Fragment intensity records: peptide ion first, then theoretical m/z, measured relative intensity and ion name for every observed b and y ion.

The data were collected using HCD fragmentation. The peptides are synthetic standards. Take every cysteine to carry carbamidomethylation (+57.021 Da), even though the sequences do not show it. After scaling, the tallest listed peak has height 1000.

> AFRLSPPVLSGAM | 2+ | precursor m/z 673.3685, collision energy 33
[150.058,580] y1
[219.113,50] b2
[221.095,260] y2
[278.117,80] y3
[336.695,230] b6^2
[365.149,110] y4
[375.214,60] b3
[385.221,620] b7^2
[434.756,300] b8^2
[478.233,70] y5
[488.298,30] b4
[491.298,290] b9^2
[534.814,120] b10^2
[563.324,80] b11^2
[575.330,350] b5
[598.843,90] b12^2
[771.407,240] y8
[868.504,1000] b8
[981.588,430] b9
[1068.620,170] b10
[1125.641,200] b11
[1196.679,100] b12

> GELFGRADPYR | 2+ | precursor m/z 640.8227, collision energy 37
[175.119,330] y1
[187.071,100] b2
[300.155,80] b3
[338.182,20] y2
[435.235,1000] y3
[547.791,40] y9^2
[550.262,10] y4
[621.299,30] y5
[660.346,140] b6
[731.383,20] b7
[846.410,630] b8
[943.463,10] b9
[1106.526,10] b10

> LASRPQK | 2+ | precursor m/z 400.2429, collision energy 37
[147.113,130] y1
[185.128,130] b2
[275.171,20] y2
[343.701,20] y6^2
[372.224,240] y3
[428.262,50] b4
[528.325,30] y4
[615.357,650] y5
[653.373,40] b6
[686.394,1000] y6

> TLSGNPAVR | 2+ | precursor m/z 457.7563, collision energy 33
[175.119,230] y1
[215.139,100] b2
[221.642,20] y4^2
[274.187,40] y2
[345.224,20] y3
[442.277,200] y4
[556.320,40] y5
[613.342,150] y6
[700.374,1000] y7
[813.458,30] y8

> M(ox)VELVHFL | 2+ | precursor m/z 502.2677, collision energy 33
[132.102,60] y1
[247.111,350] b2
[279.170,420] y2
[363.186,120] b6^2
[376.154,300] b3
[416.229,1000] y3
[436.720,20] b7^2
[489.238,170] b4
[515.298,260] y4
[588.306,290] b5
[628.382,190] y5
[725.365,120] b6
[757.424,440] y6
[856.493,90] y7

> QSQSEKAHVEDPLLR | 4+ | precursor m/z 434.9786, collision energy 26
[175.119,149] y1
[216.098,64] b2
[249.674,287] y4^2
[288.203,1000] y2
[401.287,298] y3
[413.858,21] b11^3
[448.715,53] b8^2
[465.253,64] y12^3
[498.340,734] y4
[525.291,53] y9^2
[536.950,117] y14^3
[589.338,53] y10^2
[613.367,202] y5
[620.284,64] b11^2
[697.375,138] y12^2
[742.409,181] y6
[841.478,53] y7

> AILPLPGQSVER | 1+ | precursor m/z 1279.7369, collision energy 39
[175.119,1000] y1
[185.128,710] b2
[298.213,370] b3
[304.162,130] y2
[395.265,310] b4
[403.230,90] y3
[490.262,140] y4
[618.321,60] y5
[675.342,30] y6
[772.395,410] y7
[982.532,270] y9
[1095.616,60] y10